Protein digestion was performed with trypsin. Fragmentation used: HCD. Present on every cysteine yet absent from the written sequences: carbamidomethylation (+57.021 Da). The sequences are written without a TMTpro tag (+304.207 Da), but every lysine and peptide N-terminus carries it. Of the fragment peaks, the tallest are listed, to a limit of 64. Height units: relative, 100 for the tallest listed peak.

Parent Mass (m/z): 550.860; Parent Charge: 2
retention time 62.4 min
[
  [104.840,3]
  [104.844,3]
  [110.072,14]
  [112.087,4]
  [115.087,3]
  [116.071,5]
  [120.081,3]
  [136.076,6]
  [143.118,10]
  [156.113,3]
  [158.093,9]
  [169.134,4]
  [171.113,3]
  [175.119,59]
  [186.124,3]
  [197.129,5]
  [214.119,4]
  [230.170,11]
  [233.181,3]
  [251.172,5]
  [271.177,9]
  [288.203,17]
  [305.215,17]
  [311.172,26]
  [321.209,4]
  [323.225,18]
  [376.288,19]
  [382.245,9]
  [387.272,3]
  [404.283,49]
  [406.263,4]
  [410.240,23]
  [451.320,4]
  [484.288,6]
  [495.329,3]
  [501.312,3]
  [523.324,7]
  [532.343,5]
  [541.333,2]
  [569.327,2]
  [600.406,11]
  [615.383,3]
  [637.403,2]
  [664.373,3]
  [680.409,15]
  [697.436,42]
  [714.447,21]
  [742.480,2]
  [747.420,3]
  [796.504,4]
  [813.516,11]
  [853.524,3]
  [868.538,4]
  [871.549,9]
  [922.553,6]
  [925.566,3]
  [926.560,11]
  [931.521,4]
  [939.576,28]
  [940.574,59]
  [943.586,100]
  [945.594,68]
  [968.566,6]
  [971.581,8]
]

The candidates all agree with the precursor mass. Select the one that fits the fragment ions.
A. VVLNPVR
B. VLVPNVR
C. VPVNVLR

Answer: C

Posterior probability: 98%
Fragment assignments:
- immonium R-NH3, 112.087
- y1-NH3, 158.093
- y1, 175.119
- y2-NH3, 271.177
- y2, 288.203
- cleaved tag, 305.215
- int PVN, 311.172
- a1, 376.288
- y3, 387.272
- b1, 404.283
- int PVNV, 410.240
- y4-NH3, 484.288
- y4, 501.312
- int PVNVL, 523.324
- b3, 600.406
- y6-NH3, 680.409
- y6, 697.436
- b4, 714.447
- b5, 813.516